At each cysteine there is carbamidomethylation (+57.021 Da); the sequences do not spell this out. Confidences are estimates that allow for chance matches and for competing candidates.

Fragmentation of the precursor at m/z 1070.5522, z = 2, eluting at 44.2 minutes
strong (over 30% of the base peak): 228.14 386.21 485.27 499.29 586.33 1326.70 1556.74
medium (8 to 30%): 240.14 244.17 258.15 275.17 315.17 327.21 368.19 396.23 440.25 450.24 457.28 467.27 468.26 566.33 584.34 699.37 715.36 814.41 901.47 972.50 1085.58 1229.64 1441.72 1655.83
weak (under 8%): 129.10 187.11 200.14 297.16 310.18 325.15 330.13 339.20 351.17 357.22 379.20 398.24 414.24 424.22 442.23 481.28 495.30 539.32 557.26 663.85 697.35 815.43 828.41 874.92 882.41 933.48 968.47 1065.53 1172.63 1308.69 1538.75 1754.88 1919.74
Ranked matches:
#1 ASVQVVDDPGSLASVESPGTPK	0.99
Calculated monoisotopic mass: 2139.0695 Da
Precursor error: +9.5 ppm
Share of listed intensity explained: 84%
Backbone bonds with an ion: 15 of 21
Protein: Mitotic interactor and substrate of PLK1 (MISP, Q8IVT2)
Organism: Homo sapiens
Neutral mass: 2139.090 Da
Order not fixed by the main ion series: A1-V3, S14-V15, P18-T20, P21-K22
Annotation:
129.10	y1-H2O+
187.11	internal SV
200.14	internal VQ-CO
228.14	internal VQ
240.14	b3-H2O+
244.17	y2+
258.15	b3+
297.16	internal SVQ-H2O
315.17	internal SVQ
327.21	y3-H2O+
330.13	internal VDD
368.19	b4-H2O+
386.21	b4+
414.24	internal SVQV
442.23	internal QVVD
457.28	a5+
467.27	b5-H2O+
481.28	y5-H2O+
485.27	b5+
499.29	y5+
566.33	b6-H2O+
584.34	b6+
586.33	y6+
663.85	y14++
699.37	b7+
715.36	y7+
828.41	y17++
901.47	y9+
933.48	y19-NH3++
968.47	b10+
972.50	y10+
1085.58	y11+
1172.63	y12+
1229.64	y13+
1308.69	y14-H2O+
1326.70	y14+
1441.72	y15+
1538.75	y16-H2O+
1556.74	y16+
1655.83	y17+
1754.88	y18+

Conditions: The sample was taken from Homo sapiens. Fragmentation: HCD.